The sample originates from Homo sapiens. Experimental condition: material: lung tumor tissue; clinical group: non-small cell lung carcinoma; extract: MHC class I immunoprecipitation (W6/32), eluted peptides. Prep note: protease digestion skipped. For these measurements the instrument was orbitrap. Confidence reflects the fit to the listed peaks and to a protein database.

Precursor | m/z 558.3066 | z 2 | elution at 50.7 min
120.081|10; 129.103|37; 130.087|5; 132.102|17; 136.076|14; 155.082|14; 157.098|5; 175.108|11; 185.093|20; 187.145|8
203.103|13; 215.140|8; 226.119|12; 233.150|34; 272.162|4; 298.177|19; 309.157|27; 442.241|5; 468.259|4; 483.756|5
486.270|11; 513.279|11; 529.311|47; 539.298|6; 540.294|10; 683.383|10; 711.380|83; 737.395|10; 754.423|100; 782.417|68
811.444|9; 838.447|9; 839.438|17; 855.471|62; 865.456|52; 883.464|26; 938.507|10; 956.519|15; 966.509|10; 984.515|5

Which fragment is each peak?
m/z 132.102: y1+ +L
m/z 233.150: y2+ +T
m/z 486.270: b4+
m/z 711.380: b7+ +APG
m/z 782.417: b8+ +A
m/z 883.464: b9+ +T
m/z 442.241: b9++
m/z 984.515: b10+ +T
m/z 215.140: y2-H2O+
m/z 468.259: b4-H2O+
m/z 539.298: b5-H2O+
m/z 865.456: b9-H2O+
m/z 966.509: b10-H2O+
m/z 483.756: b10-H2O++
m/z 683.383: a7+
m/z 754.423: a8+
m/z 855.471: a9+
m/z 956.519: a10+
m/z 226.119: int(APG)
m/z 272.162: int(VTA)

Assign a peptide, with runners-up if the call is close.
  REVTAPGATTL: 0.99

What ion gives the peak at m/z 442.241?
Peak at m/z 442.241, assigned b9++: the first 9 residues (REVTAPGAT), charge 2+.

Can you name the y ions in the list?
y1 and y2.

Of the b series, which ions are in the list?
b4, b7, b8, b9 and b10.

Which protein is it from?
Mucin-20 (MUC20, Q8N307), residues 508 to 518.